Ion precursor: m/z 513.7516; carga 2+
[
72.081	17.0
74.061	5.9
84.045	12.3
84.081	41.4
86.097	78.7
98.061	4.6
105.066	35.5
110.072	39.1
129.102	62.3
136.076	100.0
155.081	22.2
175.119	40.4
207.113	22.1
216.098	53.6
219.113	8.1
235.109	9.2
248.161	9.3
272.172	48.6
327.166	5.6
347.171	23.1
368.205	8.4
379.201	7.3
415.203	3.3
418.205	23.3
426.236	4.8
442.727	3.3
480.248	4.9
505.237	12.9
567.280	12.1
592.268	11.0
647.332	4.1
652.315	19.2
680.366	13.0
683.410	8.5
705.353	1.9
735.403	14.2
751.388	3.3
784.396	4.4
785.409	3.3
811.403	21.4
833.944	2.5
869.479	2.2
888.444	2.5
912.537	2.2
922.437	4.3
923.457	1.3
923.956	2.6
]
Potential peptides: {"SQMLSTMTK": "very high, 99%"}
Modified residues: none
Theoretical neutral mass: 1025.4886 Da
Error: +0.1 ppm
Explained intensity: 40%
Bonds covered: 6 of 8
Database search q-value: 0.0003
Species: Mus musculus
Fragment ions:
74.061	imm(T)
84.045	imm(Q-NH3)
84.081	imm(K-NH3)
86.097	imm(L/I)
129.102	y1-H2O
216.098	b2
248.161	y2
379.201	y3
480.248	y4
505.237	precursor-NH3++
567.280	y5
680.366	y6
811.403	y7
922.437	y8-NH3

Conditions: The sample was sourced from Mus musculus. The sample: material: nuclear extract; extract: GFP-trap immunoprecipitate. The digest was prepared with trypsin. Instrument: Q Exactive HF-X; fragmentation: HCD.